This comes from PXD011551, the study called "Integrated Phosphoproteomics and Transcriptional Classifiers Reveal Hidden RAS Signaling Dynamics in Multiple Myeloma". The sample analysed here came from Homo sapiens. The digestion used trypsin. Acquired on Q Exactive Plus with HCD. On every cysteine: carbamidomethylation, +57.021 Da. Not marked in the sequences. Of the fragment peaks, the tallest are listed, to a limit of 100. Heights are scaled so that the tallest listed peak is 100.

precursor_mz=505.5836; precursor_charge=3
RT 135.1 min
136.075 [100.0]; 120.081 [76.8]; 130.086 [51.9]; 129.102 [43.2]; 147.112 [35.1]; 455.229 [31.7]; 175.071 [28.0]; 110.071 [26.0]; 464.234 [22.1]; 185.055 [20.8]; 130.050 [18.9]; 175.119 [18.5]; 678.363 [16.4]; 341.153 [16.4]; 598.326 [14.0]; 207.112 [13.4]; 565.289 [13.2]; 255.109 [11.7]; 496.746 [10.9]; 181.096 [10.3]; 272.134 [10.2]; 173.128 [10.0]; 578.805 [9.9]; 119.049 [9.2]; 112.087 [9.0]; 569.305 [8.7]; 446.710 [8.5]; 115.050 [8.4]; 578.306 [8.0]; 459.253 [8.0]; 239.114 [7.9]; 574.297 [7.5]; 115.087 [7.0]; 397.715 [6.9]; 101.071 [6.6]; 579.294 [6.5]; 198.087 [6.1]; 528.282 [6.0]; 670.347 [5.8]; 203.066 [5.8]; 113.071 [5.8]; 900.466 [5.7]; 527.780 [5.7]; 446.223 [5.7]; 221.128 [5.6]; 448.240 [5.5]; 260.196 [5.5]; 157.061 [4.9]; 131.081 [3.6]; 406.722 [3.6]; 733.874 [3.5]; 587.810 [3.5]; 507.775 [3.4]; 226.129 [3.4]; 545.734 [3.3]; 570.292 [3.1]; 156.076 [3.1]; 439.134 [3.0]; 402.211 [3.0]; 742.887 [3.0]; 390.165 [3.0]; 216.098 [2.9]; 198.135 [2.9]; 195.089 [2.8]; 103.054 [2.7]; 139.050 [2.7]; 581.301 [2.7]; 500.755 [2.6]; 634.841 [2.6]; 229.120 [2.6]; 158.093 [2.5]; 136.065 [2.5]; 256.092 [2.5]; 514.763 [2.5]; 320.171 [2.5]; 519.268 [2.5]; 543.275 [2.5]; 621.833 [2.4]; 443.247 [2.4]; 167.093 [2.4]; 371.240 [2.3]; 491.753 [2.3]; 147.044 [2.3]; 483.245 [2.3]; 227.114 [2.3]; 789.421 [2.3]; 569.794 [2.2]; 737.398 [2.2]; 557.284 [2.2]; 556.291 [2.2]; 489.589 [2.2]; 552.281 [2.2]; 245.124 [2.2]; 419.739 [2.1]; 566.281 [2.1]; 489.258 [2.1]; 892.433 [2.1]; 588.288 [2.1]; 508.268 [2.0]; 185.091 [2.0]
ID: DRS[+79.9663]PSRLDTFLK
Confidence: 98%
Modifications: phosphorylation on S3; Theoretical neutral mass: 1513.7290 Da; Precursor error: -0.0 ppm; Protein match: Centrosomal protein of 135 kDa (CEP135, Q66GS9); Protein positions: 437-448; Organism: Homo sapiens; Order not fixed by the main ion series: D1-R2, P4-R6, D8-F10
Labelled peaks: 120.081 immonium F, 130.086 y1-NH3, 129.102 y1-H2O, 147.112 y1, 455.229 b8-H3PO4^2, 341.153 b3-H3PO4, 255.109 b2-NH3, 272.134 b2, 112.087 immonium R-NH3, 569.305 int. PSRLD, 446.710 b7^2, 397.715 b7-H3PO4^2, 579.294 b10-H3PO4^2, 670.347 int. PSRLDT, 260.196 y2, 545.734 b9-H2O^2, 439.134 b3, 390.165 b6^2